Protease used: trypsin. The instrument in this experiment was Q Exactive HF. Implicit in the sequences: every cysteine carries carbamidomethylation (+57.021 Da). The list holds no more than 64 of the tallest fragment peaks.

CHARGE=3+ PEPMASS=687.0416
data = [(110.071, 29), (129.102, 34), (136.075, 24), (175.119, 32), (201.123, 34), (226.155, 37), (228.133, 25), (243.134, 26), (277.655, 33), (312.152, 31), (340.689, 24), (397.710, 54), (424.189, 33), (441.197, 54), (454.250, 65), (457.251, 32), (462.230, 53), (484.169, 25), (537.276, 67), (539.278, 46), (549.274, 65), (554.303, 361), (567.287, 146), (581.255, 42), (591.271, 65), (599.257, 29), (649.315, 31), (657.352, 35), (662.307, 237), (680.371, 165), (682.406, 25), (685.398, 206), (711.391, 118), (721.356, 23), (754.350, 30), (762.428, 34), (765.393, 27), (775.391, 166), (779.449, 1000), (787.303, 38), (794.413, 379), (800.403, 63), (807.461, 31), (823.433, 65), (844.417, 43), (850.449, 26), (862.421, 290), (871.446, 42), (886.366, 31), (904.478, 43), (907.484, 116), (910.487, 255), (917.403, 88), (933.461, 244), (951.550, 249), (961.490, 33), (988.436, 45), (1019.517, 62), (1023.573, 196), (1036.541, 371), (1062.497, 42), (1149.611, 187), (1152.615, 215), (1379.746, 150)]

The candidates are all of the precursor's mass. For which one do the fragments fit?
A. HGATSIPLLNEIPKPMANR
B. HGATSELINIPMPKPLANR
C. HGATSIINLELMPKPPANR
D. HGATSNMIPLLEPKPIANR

Option: C; peptide: HGATSIINLELMPKPPANR.

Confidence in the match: 99%
Labelled peaks: 175.119 (y1); 457.251 (y4); 554.303 (y5); 277.655 (y5++); 779.449 (y7); 910.487 (y8); 1023.573 (y9); 1152.615 (y10); 1379.746 (y12); 567.287 (b6); 680.371 (b7); 340.689 (b7++); 794.413 (b8); 397.710 (b8++); 454.250 (b9++); 1036.541 (b10); 537.276 (y5-NH3); 762.428 (y7-NH3); 549.274 (b6-H2O); 1019.517 (b10-NH3); 201.123 (int. SI); 226.155 (int. PK); 228.133 (int. IN); 243.134 (int. LE); 110.071 (imm(H))